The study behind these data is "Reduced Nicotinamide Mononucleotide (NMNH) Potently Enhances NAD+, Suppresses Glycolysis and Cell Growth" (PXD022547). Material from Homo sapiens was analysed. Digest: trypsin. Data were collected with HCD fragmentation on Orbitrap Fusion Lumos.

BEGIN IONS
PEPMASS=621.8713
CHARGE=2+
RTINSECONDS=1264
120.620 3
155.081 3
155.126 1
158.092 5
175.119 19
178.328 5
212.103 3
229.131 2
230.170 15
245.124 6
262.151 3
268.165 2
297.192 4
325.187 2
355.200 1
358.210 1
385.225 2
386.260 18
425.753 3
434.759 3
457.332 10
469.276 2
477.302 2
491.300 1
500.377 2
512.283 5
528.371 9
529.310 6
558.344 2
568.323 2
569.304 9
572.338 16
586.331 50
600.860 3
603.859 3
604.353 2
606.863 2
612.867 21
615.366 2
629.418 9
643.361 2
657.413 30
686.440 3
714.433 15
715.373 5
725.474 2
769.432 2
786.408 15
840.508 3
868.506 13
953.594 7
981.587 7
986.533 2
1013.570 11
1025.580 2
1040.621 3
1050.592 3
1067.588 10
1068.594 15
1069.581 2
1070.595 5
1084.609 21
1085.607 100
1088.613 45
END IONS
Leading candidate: [TMT6plex]-LNTVPNLSR, 0.99
Modified residues: a TMT 6/10/11-plex tag on the N-terminus
Chemical formula: C51[13C]4H96N15[15N]O16
Theoretical neutral mass: 1241.7295 Da
Precursor error: -1.1 ppm
Bond coverage: 5 of 8
Protein match: Protein FAM193B (FAM193B, Q96PV7)
Position in protein: 667-675
Taxon: Homo sapiens
Measured neutral mass: 1241.728 Da
Ions assigned: 175.119 = y1, 262.151 = y2, 586.331 = y5, 558.344 = b3, 657.413 = b4, 868.506 = b6, 981.587 = b7, 158.092 = y1-NH3, 245.124 = y2-NH3, 358.210 = y3-NH3, 568.323 = y5-H2O, 569.304 = y5-NH3, 629.418 = a4, 840.508 = a6, 953.594 = a7, 612.867 = prec-H2O²⁺, 325.187 = int. PNL, 230.170 = whole tag